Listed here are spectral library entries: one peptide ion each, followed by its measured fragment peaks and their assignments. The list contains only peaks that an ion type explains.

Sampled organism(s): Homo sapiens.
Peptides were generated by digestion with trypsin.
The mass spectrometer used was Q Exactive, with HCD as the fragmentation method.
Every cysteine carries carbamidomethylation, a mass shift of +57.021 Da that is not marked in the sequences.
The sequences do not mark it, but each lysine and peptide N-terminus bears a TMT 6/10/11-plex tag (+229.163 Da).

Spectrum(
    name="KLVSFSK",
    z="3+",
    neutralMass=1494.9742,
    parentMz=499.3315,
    peakList=[(120.081, 12, "imm. F"), (230.170, 100, "whole tag"), (294.218, 32, "b1^2+"), (350.759, 33, "b2^2+"), (376.275, 39, "y1"), (400.295, 21, "b3^2+"), (443.810, 15, "b4^2+"), (463.308, 31, "y2"), (517.343, 4, "b5^2+"), (587.428, 12, "b1"), (610.376, 10, "y3"), (697.408, 39, "y4"), (700.507, 4, "b2"), (796.475, 13, "y5"), (909.558, 13, "y6")]
)
P(correct): 99%

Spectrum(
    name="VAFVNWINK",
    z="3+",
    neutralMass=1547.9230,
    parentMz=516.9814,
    peakList=[(120.081, 6, "imm. F"), (159.092, 85, "imm. W"), (214.119, 2, "VN internal"), (230.170, 43, "whole tag"), (301.244, 8, "a1"), (329.239, 19, "b1"), (372.280, 4, "a2"), (376.276, 22, "y1"), (400.276, 41, "b2"), (473.293, 15, "y2-17"), (490.319, 100, "y2"), (519.349, 10, "a3"), (547.345, 69, "b3"), (603.403, 24, "y3"), (618.420, 6, "a4"), (646.413, 39, "b4"), (732.462, 9, "a5"), (760.456, 68, "b5"), (789.479, 3, "y4"), (918.540, 6, "a6"), (946.540, 4, "b6")]
)
P(correct): 99%

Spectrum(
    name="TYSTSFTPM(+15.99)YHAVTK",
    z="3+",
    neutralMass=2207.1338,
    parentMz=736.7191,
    peakList=[(120.081, 15, "imm. F"), (136.076, 20, "imm. Y"), (173.129, 16, "VT-28 internal"), (201.123, 9, "VT internal"), (230.170, 91, "whole tag"), (245.096, 20, "PM(+15.99) internal"), (331.218, 16, "b1"), (376.276, 45, "y1"), (392.746, 20, "y5^2+"), (477.324, 69, "y2"), (494.281, 7, "b2"), (576.393, 67, "y3"), (581.310, 7, "b3"), (647.429, 100, "y4"), (682.360, 20, "b4"), (715.382, 7, "prec-64^3+"), (751.386, 14, "b5-18"), (769.393, 40, "b5"), (784.487, 33, "y5"), (898.450, 7, "b6-18"), (916.459, 42, "b6"), (1017.509, 63, "b7"), (1360.654, 6, "b10-64")]
)
P(correct): 99%